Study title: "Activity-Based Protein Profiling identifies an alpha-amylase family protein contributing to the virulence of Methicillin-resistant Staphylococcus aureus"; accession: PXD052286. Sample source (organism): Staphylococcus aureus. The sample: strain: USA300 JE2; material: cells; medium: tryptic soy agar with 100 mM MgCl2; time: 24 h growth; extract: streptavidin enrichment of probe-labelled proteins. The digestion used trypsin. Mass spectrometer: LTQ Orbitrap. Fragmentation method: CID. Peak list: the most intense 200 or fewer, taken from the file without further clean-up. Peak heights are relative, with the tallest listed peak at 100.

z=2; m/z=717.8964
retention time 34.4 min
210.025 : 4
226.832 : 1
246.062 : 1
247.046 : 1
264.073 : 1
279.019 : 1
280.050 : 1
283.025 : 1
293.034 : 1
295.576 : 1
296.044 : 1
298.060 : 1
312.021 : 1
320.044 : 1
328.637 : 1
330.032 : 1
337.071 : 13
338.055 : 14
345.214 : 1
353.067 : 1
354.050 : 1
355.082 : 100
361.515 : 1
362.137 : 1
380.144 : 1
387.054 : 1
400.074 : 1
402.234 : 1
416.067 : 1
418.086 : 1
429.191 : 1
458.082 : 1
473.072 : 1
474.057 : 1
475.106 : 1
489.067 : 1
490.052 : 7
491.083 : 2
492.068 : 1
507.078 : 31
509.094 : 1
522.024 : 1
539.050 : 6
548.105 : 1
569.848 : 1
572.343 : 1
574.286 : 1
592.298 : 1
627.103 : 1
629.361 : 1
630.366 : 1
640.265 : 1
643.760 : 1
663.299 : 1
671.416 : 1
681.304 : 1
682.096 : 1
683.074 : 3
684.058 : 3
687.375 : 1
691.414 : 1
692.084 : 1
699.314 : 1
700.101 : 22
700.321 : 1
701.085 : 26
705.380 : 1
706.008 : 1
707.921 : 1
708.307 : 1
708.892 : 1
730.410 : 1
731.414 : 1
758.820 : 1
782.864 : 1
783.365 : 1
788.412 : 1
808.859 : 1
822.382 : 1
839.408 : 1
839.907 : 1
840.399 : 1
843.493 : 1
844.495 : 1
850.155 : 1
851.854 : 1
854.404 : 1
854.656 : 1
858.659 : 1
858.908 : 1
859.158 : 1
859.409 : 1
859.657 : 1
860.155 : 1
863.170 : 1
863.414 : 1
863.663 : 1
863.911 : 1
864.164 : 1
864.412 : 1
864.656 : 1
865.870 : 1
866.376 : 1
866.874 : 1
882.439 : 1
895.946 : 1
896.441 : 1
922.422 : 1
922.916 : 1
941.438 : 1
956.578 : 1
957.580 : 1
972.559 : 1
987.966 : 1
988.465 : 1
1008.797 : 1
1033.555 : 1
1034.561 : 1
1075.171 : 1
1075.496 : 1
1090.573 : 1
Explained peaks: 345.214 [y(3) +PTK]; 402.234 [y(4) +G]; 572.343 [y(6) +GL]; 629.361 [y(7) +G]; 730.410 [y(8) +T]; 843.493 [y(9) +L]; 956.578 [y(10) +I]; 380.144 [b(3) +YDT]; 592.298 [b(5) +VI]; 705.380 [b(6) +L]; 1033.555 [b(10)]; 1090.573 [b(11) +G]; 569.848 [y(12)-H2O(2+)]; 362.137 [b(3)-H2O]; 574.286 [b(5)-H2O]; 687.375 [b(6)-H2O]; 788.412 [b(7)-H2O]; 708.892 [p-H2O(2+)]; 630.366 [y(7)+i]; 731.414 [y(8)+i]; 844.495 [y(9)+i]; 957.580 [y(10)+i]; 1034.561 [b(10)+i]
Candidate sequences:
1. YDTVILTGGLGPTK - 60%